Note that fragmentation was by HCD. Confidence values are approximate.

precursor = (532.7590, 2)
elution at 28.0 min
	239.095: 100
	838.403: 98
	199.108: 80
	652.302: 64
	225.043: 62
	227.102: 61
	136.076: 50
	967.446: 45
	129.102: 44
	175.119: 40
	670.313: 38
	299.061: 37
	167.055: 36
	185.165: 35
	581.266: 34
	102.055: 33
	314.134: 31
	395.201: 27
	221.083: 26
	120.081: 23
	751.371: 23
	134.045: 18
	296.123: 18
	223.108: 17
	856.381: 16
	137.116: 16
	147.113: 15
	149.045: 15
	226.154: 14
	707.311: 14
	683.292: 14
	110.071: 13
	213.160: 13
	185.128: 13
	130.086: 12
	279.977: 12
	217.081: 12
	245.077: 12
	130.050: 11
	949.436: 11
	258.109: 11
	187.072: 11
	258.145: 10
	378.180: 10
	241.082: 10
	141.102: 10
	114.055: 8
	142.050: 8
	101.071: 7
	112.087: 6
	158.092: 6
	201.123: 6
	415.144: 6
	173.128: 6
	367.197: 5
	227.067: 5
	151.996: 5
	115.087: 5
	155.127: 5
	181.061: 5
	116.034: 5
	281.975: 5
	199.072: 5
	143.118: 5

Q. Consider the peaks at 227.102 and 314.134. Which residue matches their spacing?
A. Gap 87.032: serine (S), residue mass 87.032.

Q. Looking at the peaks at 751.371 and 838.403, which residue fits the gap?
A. The observed gap, 87.032, agrees with the residue mass of serine (S), 87.032.

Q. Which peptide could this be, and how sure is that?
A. {"PESVAGEYGR": "99%"}

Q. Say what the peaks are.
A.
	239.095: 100 ?
	838.403: 98 y8
	199.108: 80 a2
	652.302: 64 y6
	225.043: 62 ?
	227.102: 61 b2
	136.076: 50 imm. Y
	967.446: 45 y9
	129.102: 44 ?
	175.119: 40 y1
	670.313: 38 ?
	299.061: 37 ?
	167.055: 36 ?
	185.165: 35 ?
	581.266: 34 y5
	102.055: 33 imm. E
	314.134: 31 b3
	395.201: 27 y3
	221.083: 26 ?
	120.081: 23 ?
	751.371: 23 y7
	134.045: 18 ?
	296.123: 18 b3-H2O
	223.108: 17 ?
	856.381: 16 ?
	137.116: 16 ?
	147.113: 15 ?
	149.045: 15 ?
	226.154: 14 ?
	707.311: 14 ?
	683.292: 14 ?
	110.071: 13 ?
	213.160: 13 ?
	185.128: 13 ?
	130.086: 12 ?
	279.977: 12 ?
	217.081: 12 ES internal
	245.077: 12 ?
	130.050: 11 ?
	949.436: 11 y9-H2O
	258.109: 11 AGE internal
	187.072: 11 GE internal
	258.145: 10 SVA internal
	378.180: 10 y3-NH3
	241.082: 10 ?
	141.102: 10 ?
	114.055: 8 ?
	142.050: 8 ?
	101.071: 7 ?
	112.087: 6 imm. R-NH3
	158.092: 6 y1-NH3
	201.123: 6 ?
	415.144: 6 ?
	173.128: 6 ?
	367.197: 5 ?
	227.067: 5 ?
	151.996: 5 ?
	115.087: 5 ?
	155.127: 5 ?
	181.061: 5 ?
	116.034: 5 ?
	281.975: 5 ?
	199.072: 5 ES-H2O internal
	143.118: 5 ?

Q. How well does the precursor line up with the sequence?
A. m/z (calc) = 532.7540; error = +9.4 ppm.

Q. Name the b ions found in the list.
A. b2 and b3.

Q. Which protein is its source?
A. Eukaryotic translation initiation factor 3 subunit L (EIF3L, Q9Y262), residues 253 to 262.

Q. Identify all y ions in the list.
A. y1, y3, y5, y6, y7, y8 and y9.